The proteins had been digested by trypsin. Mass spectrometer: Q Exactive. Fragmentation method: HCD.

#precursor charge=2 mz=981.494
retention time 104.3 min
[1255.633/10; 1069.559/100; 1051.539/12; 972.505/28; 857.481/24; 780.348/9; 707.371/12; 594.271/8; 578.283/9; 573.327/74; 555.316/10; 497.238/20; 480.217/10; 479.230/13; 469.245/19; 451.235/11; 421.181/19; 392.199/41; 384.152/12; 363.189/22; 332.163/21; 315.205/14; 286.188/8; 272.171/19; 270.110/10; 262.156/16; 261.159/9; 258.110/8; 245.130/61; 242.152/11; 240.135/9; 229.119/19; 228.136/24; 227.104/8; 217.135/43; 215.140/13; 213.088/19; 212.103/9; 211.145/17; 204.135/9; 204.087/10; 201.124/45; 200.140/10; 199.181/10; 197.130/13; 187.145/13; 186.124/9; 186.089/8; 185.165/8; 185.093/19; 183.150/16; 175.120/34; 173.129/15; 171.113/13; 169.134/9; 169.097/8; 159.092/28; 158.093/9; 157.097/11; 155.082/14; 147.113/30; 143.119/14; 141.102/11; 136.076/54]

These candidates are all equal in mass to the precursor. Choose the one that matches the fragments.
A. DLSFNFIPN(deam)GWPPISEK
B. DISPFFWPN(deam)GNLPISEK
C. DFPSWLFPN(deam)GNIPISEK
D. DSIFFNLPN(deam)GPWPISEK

Option B. A count of matched b and y ions gives 4 for A, 8 for B, 6 for C and 3 for D.

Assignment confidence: 0.98
What each peak is:
y10+	1069.559
y5+	573.327
a2+	201.124
int. PFF	392.199
y1+	147.113
Imm-W	159.092
y9+	972.505
y8+	857.481
y3+	363.189
int. SPF	332.163
int. PN(deam)GNL	497.238
b2+	229.119
int. SPFF	479.230
y10-H2O+	1051.539
int. PN(deam)GN	384.152
int. PN(deam)G	270.110
y11+	1255.633
y5-H2O+	555.316
int. PFFW	578.283